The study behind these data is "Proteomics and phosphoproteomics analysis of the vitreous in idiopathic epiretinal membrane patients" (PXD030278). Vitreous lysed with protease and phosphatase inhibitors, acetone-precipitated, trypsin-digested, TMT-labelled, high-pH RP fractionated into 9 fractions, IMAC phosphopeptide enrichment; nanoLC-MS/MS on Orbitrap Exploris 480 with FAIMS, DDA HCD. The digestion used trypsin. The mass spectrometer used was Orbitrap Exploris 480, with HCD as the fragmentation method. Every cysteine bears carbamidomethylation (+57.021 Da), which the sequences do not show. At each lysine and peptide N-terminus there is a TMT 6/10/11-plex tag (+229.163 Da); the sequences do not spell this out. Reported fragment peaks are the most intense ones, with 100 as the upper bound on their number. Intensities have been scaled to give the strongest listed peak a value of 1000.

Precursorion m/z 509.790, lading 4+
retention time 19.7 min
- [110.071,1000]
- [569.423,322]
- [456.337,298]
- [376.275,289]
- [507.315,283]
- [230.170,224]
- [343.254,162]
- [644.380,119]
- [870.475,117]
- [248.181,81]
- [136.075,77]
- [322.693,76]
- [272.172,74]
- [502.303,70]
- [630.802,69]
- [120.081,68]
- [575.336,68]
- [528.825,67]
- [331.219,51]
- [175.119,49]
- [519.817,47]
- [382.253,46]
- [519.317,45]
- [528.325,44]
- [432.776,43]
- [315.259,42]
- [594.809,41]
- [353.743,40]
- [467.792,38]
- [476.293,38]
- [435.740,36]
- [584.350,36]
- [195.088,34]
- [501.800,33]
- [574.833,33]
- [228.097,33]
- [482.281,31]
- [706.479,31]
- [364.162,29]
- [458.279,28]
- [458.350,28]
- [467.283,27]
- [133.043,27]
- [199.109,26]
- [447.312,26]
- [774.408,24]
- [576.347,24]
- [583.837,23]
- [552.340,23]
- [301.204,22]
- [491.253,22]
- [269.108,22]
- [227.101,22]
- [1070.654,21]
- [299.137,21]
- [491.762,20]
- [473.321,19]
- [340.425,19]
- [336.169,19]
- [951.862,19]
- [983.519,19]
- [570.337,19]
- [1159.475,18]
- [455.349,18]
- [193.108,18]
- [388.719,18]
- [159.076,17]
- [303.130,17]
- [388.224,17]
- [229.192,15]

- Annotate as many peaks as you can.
  376.275 = y1 +K, 507.315 = y2 +M, 644.380 = y3 +H, 322.693 = y3^2, 870.475 = y5 +PE, 435.740 = y5^2, 343.254 = b1 +L, 456.337 = b2 +I, 569.423 = b3 +L, 706.479 = b4 +H, 353.743 = b4^2, 382.253 = b5^2 +G, 432.776 = b6^2 +T, 476.293 = b7^2 +S, 519.817 = b8^2 +S, 583.837 = b9^2 +Q, 491.253 = y6-NH3^2, 467.283 = b7-H2O^2, 574.833 = b9-H2O^2, 315.259 = a1, 159.076 = int. GT, 195.088 = int. HG, 199.109 = int. PE-CO, 227.101 = int. PE, 269.108 = int. HM, 303.130 = int. SSQ, 364.162 = int. PEH, 110.071 = immonium H, 230.170 = intact tag

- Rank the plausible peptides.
  LILHGTSSQPEHMK, probability 0.99

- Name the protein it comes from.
  Neuroendocrine convertase 1 (PCSK1, P29120), residues 589 to 602.

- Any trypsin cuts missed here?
  None present.

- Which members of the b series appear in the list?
  b1, b2, b3, b4, b5, b6, b7, b8 and b9.